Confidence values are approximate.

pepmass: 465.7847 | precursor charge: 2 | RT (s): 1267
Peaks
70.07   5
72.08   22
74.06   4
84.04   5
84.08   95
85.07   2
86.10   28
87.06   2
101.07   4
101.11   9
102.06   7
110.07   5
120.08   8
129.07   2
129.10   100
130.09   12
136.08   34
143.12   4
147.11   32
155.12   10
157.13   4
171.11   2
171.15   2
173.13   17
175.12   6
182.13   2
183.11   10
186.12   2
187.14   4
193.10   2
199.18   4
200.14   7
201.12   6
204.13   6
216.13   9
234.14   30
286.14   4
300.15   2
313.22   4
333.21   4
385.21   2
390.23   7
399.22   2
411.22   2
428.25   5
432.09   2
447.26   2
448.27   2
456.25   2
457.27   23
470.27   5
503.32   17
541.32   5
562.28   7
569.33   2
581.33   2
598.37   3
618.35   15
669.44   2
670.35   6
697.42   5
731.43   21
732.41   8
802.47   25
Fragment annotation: Imm-V 72.08, Imm-K-NH3 84.08, Imm-L/I 86.10, a1 101.11, y1-H2O 129.10, y1-NH3 130.09, int. LG-CO 143.12, y1 147.11, int. LG 171.11, b2-H2O 182.13, b2-NH3 183.11, b2 200.14, y2-H2O 216.13, y2 234.14, int. DLG 286.14, int. AID 300.15, b3 313.22, y3 333.21, int. DLGV 385.21, y4 390.23, int. IDLG 399.22, b4-NH3 411.22, b4 428.25, prec-NH3++ 457.27, y5 503.32, b6-NH3 581.33, y6 618.35, b7 697.42, y7 731.43, y8 802.47
Peptide candidates:
1. KAIDLGVSK, probability 0.99
PTMs: none
Formula: C41H75N11O13
Calculated monoisotopic mass: 929.5546 Da
Mass error: +0.3 ppm
Share of listed intensity explained: 73%
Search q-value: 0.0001
Measured neutral mass: 929.555 Da
Order not shown by the fragments: none

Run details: Proteins were proteolysed with trypsin.